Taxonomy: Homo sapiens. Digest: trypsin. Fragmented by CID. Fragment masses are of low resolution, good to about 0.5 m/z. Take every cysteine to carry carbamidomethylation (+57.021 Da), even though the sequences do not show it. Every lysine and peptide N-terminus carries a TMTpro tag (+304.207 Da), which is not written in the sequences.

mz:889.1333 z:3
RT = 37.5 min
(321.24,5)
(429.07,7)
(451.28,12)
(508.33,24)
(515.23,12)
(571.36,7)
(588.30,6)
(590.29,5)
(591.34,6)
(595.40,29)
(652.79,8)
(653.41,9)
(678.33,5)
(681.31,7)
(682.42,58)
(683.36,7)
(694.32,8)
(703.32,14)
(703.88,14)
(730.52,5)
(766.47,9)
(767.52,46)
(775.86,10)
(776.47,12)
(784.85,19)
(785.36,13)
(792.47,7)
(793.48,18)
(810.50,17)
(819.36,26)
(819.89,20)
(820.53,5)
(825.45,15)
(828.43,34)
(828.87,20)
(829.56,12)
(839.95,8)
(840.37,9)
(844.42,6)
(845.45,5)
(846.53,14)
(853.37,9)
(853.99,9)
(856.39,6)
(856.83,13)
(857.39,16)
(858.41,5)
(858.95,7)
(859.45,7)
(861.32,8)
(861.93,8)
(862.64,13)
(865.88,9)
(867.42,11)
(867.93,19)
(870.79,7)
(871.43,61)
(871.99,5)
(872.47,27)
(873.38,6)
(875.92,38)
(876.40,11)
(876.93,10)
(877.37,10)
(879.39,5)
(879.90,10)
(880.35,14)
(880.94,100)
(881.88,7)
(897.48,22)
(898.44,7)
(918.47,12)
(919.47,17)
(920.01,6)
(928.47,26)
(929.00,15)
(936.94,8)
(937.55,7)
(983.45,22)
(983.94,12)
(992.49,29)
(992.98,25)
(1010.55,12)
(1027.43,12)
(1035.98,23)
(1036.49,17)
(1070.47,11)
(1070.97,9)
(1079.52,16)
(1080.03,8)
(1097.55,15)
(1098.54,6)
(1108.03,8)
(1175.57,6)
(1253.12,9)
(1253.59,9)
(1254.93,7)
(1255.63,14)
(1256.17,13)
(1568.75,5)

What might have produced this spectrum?
RITNEQEETYSLSQSSGK
Est. probability: 99%
Other contenders: none close

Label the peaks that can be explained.
451.28 = y1; 508.33 = y2; 595.40 = y3; 682.42 = y4; 810.50 = y5; 897.48 = y6; 1010.55 = y7; 1097.55 = y8; 681.31 = y10++; 918.47 = b5; 1175.57 = b7; 588.30 = b7++; 652.79 = b8++; 703.32 = b9++; 1568.75 = b10; 784.85 = b10++; 828.43 = b11++; 928.47 = b13++; 992.98 = b14++; 1035.98 = b15++; 1080.03 = b16++; 1108.03 = b17++; 792.47 = y5-H2O; 793.48 = y5-NH3; 694.32 = b9-H2O++; 775.86 = b10-H2O++; 875.92 = b12-H2O++; 919.47 = b13-H2O++; 683.36 = y4 isotope; 898.44 = y6 isotope; 1098.54 = y8 isotope

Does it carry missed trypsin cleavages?
Yes; the enzyme missed 1, after R1.